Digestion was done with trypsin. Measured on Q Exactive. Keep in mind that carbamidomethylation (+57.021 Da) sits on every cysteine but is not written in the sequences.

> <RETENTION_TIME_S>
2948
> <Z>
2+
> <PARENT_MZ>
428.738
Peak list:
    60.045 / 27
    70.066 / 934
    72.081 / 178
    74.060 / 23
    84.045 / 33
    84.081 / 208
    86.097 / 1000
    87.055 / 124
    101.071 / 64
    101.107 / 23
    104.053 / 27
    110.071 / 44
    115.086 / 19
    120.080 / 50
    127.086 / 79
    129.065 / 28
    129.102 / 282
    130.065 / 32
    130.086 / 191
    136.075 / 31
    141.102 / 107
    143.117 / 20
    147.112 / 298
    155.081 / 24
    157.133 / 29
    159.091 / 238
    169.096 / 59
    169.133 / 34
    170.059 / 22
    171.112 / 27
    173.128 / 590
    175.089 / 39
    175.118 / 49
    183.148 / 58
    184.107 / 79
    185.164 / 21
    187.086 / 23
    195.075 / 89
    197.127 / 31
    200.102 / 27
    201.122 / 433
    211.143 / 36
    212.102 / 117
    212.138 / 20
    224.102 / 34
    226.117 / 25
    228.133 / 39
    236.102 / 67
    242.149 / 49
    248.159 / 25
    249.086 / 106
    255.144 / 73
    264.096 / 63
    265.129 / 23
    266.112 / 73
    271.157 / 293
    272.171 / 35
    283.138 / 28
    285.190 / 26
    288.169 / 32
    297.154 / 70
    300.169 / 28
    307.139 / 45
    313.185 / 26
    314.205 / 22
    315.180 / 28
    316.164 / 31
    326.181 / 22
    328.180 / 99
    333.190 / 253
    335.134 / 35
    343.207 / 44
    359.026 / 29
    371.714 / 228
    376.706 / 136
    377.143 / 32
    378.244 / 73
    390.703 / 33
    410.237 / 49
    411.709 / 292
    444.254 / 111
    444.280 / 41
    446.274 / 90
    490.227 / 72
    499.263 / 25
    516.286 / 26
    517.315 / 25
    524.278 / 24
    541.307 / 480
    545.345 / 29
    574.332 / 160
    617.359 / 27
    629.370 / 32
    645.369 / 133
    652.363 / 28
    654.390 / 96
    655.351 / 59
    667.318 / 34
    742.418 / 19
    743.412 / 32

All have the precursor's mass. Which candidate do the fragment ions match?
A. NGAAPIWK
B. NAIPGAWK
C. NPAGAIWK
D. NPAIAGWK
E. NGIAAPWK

C, peptide NPAGAIWK. A count of matched b and y ions gives 8 for A, 5 for B, 11 for C, 9 for D and 6 for E.

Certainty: 0.99
Peak assignments: 70.066 imm P, 84.081 imm K-NH3, 86.097 imm L/I, 87.055 a1, 101.071 int AG-CO, 101.107 imm K, 129.065 int AG, 129.102 y1-H2O, 130.086 y1-NH3, 141.102 int PA-CO, 147.112 y1, 159.091 imm W, 169.096 int PA, 184.107 a2, 195.075 b2-NH3, 200.102 int AGA, 212.102 b2, 226.117 int PAG, 242.149 int GAI, 255.144 a3, 265.129 b3-H2O, 266.112 b3-NH3, 283.138 b3, 297.154 int PAGA, 300.169 int IW, 313.185 int AGAI, 315.180 y2-H2O, 316.164 y2-NH3, 333.190 y2, 371.714 y7++, 410.237 int PAGAI, 446.274 y3, 517.315 y4, 524.278 b6, 574.332 y5, 645.369 y6, 742.418 y7
Another precursor seems to contribute: SILPTAPR/2 at m/z 427.76, with 175.118 y1, 201.122 b2, 272.171 y2, 314.205 b3, 343.207 y3, 444.254 y4, 541.307 y5, 654.390 y6